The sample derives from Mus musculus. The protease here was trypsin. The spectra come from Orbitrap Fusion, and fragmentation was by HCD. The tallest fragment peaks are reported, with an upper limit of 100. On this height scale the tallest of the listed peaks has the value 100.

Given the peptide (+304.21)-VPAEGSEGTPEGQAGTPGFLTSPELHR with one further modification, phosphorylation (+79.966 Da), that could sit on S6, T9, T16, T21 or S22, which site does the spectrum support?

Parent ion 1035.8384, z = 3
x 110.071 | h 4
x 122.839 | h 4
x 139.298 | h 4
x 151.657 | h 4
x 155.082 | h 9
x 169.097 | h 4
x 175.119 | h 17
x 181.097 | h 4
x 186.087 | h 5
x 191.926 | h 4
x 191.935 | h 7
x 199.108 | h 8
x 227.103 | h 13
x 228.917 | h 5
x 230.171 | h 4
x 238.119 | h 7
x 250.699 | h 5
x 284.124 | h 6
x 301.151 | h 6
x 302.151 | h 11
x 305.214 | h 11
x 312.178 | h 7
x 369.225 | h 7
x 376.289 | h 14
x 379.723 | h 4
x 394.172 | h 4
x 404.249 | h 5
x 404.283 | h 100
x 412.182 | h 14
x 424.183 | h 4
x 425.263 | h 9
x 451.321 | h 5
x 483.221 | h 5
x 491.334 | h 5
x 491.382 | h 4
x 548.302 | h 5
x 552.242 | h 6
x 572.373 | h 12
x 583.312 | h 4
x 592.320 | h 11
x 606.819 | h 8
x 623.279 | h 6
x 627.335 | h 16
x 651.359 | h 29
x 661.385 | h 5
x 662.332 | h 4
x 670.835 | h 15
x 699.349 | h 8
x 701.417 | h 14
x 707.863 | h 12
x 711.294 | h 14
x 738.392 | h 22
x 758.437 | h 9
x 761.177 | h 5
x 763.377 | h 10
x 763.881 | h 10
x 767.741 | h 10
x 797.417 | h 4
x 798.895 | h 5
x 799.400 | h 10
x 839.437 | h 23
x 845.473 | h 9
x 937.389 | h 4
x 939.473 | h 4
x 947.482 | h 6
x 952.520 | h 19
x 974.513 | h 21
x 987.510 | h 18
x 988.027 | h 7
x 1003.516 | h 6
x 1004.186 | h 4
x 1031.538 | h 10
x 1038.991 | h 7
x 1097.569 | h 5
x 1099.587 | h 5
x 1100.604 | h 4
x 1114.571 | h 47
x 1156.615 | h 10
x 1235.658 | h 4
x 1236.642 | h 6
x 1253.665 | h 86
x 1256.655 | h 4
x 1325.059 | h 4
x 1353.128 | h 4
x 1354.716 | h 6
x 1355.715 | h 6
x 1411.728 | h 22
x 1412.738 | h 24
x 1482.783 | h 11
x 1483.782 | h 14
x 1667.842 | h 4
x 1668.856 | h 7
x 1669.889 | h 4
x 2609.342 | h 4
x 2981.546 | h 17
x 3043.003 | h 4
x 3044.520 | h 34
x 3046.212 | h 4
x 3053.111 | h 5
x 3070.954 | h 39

The modification resides on T9; written in full, (+304.21)-VPAEGSEGT(+79.97)PEGQAGTPGFLTSPELHR. T9, not S6, is consistent with b6 at 845.473, b7 at 974.513 and b8 at 1031.538. T9, not T16, is consistent with y12 at 1354.716, y13 at 1411.728 and y14 at 1482.783. The assignment to T9 agrees with y7 at 839.437, y11 at 1253.665 and y13 at 1411.728, while the assignment to T21 does not.

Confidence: very strong
Explained peaks:
110.071  H immonium
155.082  int(PG)
169.097  int(PA)
175.119  y1
181.097  int(TP-H2O)
186.087  int(GQ)
199.108  int(TP)
227.103  int(PE)
284.124  int(PEG)
302.151  int(PGF)
305.214  tag ion
312.178  y2
376.289  a1
404.283  b1
412.182  int(PEGQ)
425.263  y3
483.221  int(PEGQA)
572.373  b3
627.335  y11++
651.359  y5
701.417  b4
738.392  y6
758.437  b5
839.437  y7
845.473  b6
947.482  y18++
952.520  y8
974.513  b7
1031.538  b8
1099.587  y9
1114.571  b9-H3PO4
1156.615  y10
1235.658  y11-H2O
1236.642  y11-NH3
1253.665  y11
1354.716  y12
1355.715  y12 iso1
1411.728  y13
1412.738  y13 iso1
1482.783  y14
1483.782  y14 iso1
1667.842  y16
1668.856  y16 iso1